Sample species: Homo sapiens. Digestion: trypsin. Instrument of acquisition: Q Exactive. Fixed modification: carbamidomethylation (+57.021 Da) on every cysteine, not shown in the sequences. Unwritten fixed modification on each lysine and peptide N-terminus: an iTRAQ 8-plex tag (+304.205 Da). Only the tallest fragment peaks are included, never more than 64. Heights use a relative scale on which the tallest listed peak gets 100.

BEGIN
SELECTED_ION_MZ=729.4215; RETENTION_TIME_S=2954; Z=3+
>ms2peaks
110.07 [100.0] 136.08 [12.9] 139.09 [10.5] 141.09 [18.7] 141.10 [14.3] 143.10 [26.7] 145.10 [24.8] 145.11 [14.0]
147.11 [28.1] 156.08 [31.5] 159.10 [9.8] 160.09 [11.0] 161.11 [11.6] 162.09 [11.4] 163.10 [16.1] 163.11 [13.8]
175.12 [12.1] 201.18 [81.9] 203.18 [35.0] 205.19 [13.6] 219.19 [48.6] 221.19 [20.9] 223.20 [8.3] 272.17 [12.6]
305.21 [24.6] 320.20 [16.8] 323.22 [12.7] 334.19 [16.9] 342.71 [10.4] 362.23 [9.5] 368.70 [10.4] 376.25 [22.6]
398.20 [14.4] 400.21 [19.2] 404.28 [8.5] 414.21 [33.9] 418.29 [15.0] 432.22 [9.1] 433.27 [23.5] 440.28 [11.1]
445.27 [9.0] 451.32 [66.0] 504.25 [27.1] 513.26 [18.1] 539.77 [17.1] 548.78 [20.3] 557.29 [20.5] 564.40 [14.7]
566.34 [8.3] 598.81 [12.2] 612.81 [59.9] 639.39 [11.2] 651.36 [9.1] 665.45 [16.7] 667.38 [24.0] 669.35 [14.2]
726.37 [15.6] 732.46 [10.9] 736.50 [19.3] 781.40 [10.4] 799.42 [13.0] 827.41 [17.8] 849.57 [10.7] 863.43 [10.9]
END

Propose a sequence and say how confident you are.
AGPHCPTAQLIATLK, 0.99

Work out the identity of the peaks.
{"110.07": "imm. H", "305.21": "tag ion", "334.19": "b4^2+", "376.25": "b1", "398.20": "int(PTAQ)", "414.21": "b5^2+", "433.27": "b2", "451.32": "y1", "504.25": "b7-H2O^2+", "513.26": "b7^2+", "539.77": "b8-H2O^2+", "548.78": "b8^2+", "564.40": "y2", "612.81": "b9^2+", "639.39": "a4", "665.45": "y3", "667.38": "b4", "669.35": "b10^2+", "799.42": "a5", "827.41": "b5", "849.57": "y5"}

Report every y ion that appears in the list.
y1, y2, y3 and y5.

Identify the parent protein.
Platelet factor 4 variant (PF4V1, P10720), residues 66 to 80 (other genes whose proteins hold it: 1).

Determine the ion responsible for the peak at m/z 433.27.
The ion observed at m/z 433.27 is b2. It represents the first 2 residues (AG), charge 1+.

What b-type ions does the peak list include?
b1, b2, b4, b5, b7, b8, b9 and b10.